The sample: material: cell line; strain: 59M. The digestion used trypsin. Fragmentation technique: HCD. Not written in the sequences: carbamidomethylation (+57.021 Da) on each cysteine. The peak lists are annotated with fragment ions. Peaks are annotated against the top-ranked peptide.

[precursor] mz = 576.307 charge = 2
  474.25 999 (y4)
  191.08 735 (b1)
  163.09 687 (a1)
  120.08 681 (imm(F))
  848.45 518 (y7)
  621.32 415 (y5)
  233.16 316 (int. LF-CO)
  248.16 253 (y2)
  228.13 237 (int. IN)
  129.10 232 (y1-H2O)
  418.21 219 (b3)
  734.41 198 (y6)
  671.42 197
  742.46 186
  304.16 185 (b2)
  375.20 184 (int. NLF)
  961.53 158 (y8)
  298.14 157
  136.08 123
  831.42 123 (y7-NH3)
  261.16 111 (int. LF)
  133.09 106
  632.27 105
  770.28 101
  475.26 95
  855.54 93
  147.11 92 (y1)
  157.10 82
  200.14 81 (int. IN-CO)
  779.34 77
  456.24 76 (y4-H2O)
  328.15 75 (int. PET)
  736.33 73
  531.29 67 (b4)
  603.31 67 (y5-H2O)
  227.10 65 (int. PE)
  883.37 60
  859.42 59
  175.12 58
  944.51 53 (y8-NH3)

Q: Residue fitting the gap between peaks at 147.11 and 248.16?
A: A difference of 101.05 is observed; it matches threonine (T), residue mass 101.05.

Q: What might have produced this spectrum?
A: [+43.0058]-FINLFPETK
Est. probability: 0.99

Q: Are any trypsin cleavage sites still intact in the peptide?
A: No.

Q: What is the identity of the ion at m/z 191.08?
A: It is b1 at m/z 191.08: the first residue (F), charge 1+.

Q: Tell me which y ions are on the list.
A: y1, y2, y4, y5, y6, y7 and y8.

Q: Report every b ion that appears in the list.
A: b1, b2, b3 and b4.